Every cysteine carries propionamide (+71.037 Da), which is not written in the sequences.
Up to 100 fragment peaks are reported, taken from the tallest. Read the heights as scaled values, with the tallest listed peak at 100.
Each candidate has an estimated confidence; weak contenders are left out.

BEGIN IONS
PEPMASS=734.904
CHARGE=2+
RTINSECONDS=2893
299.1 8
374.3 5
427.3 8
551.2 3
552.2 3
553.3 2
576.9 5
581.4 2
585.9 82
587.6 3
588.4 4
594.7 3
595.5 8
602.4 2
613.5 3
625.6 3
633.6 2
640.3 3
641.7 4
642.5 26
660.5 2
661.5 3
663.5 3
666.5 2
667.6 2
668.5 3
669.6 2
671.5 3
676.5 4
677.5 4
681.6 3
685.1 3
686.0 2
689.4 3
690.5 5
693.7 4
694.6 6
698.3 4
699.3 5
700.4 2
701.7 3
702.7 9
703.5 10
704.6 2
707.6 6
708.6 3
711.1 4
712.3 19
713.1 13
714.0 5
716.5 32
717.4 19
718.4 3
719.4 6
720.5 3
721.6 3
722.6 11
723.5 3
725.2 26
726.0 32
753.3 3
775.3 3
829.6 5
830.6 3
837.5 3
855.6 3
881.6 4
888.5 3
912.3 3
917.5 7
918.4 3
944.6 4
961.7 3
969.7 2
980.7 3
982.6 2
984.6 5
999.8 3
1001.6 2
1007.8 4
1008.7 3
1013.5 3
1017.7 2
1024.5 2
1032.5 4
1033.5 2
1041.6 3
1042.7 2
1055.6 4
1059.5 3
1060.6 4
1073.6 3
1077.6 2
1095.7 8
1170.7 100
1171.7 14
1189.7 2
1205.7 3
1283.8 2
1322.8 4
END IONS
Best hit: GQIPEDIQTIQVK
Match probability: 0.99
Mods: none; Intensity explained: 53%; Backbone bonds with an ion: 10 of 12; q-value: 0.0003; Protein match: Tyrosine--tRNA ligase (tyrS, Q18C40); Location: 324-336; Neutral mass: 1467.793 Da; Stretches of unproven order: G1-Q2, Q11-V12
Assigned peaks: 299.1: b3, 374.3: y3, 585.9: y10(2+), 588.4: y5, 640.3: b6, 642.5: y11(2+), 716.5: y6, 717.4: y6 iso1, 726.0: prec-H2O(2+), 829.6: y7, 830.6: y7 iso1, 881.6: b8, 944.6: y8, 982.6: b9, 1055.6: y9-H2O, 1073.6: y9, 1077.6: b10-H2O, 1095.7: b10, 1170.7: y10, 1171.7: y10 iso1, 1205.7: b11-H2O, 1283.8: y11, 1322.8: b12

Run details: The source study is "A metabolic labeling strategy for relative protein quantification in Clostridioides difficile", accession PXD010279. Source species: Clostridioides difficile 630. Cytosolic protein from sonicated cells, 14N sample mixed 1:1 with 15N heavy standard, SDS-PAGE with 10 gel slices, in-gel trypsin digestion, iRT peptides; nanoLC C18 80 min gradient, LTQ Orbitrap Velos Pro, top-20 DDA. The peptides result from digestion with trypsin. The mass spectrometer used was LTQ Orbitrap Velos, with CID as the fragmentation method. Fragment masses are of low resolution, good to about 0.5 m/z.